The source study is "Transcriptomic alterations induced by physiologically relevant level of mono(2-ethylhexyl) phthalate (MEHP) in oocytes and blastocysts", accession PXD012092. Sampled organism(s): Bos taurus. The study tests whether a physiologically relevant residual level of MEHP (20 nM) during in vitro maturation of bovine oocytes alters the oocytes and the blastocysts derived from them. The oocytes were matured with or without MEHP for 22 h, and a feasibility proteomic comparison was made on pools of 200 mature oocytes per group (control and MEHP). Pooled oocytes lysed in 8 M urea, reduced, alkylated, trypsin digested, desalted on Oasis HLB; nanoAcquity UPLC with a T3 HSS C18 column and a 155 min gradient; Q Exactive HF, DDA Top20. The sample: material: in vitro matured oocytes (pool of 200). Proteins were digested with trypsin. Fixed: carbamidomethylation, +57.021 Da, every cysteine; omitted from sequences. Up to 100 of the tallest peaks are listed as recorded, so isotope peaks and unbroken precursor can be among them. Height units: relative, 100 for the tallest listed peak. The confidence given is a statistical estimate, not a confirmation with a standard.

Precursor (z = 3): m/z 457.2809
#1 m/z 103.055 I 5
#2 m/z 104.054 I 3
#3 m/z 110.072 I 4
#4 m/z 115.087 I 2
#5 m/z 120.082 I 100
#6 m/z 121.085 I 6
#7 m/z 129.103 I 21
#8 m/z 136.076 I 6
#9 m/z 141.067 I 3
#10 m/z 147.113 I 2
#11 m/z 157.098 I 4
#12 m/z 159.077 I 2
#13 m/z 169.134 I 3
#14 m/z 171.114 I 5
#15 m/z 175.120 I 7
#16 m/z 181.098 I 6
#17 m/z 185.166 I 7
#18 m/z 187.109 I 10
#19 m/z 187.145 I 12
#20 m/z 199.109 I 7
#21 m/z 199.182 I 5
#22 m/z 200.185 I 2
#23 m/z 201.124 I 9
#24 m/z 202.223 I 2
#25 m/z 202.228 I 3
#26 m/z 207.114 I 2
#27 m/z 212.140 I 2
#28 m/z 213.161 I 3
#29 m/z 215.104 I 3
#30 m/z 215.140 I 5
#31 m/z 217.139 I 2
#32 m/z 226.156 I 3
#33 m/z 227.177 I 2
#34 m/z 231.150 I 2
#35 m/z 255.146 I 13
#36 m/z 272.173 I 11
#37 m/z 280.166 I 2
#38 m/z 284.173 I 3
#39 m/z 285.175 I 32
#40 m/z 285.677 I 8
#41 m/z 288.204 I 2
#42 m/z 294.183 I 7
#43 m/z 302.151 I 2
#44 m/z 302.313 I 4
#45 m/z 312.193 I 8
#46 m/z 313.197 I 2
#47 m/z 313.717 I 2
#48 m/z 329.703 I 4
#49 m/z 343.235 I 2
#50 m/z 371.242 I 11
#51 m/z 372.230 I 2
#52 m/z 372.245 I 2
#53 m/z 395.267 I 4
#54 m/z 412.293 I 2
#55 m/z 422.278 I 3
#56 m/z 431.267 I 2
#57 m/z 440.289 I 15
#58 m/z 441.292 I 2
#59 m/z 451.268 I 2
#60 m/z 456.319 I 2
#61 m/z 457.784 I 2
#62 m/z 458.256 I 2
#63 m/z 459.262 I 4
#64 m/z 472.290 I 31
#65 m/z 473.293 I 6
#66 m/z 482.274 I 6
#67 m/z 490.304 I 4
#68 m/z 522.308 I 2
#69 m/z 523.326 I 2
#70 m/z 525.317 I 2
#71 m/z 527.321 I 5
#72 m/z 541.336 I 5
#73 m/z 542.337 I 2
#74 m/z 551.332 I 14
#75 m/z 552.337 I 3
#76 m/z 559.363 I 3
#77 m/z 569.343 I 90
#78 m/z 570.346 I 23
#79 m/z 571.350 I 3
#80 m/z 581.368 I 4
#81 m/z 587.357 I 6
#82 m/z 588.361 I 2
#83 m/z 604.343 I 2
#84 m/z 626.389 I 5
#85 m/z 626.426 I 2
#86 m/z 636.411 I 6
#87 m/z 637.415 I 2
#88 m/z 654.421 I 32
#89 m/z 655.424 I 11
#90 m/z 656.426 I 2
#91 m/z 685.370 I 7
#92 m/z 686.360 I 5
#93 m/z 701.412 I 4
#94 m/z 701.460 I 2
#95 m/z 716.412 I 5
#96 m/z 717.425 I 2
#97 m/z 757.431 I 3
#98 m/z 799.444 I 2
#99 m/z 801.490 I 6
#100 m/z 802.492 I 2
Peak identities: 120.082 F immonium, 569.343 y_5, 654.421 b_6, 285.175 y_5++, 472.290 y_4, 570.346 y_5 M+1, 440.289 b_4, 551.332 y_5-H2O, 255.146 y_2-NH3, 187.145 a_2, 272.173 y_2, 371.242 y_3, 655.424 b_6 M+1, 201.124 int. TV, 285.677 y_5++ M+1, 312.193 int. PTL, 175.120 y_1, 199.109 int. PT, 294.183 int. PTL-H2O, 121.085 F immonium M+1, 181.098 int. PT-H2O, 473.293 y_4 M+1, 801.490 b_7, 636.411 b_6-H2O, 171.114 int. PT-CO, 541.336 b_5, 716.412 y_6, 215.140 b_2, 459.262 int. PTLF, 226.156 int. KP, 552.337 y_5-H2O M+1, 571.350 y_5 M+2, 422.278 b_4-H2O, 523.326 b_5-H2O, 343.235 b_3, 542.337 b_5 M+1, 802.492 b_7 M+1, 441.292 b_4 M+1, 626.426 a_6, 412.293 a_4, 656.426 b_6 M+2, 313.197 int. PTL M+1, 637.415 b_6-H2O M+1, 372.245 y_3 M+1
Suggested sequence: TLKPTLFPTVPR (prob. 0.99)
Intensity explained: 73%
Bonds covered: 10 of 11
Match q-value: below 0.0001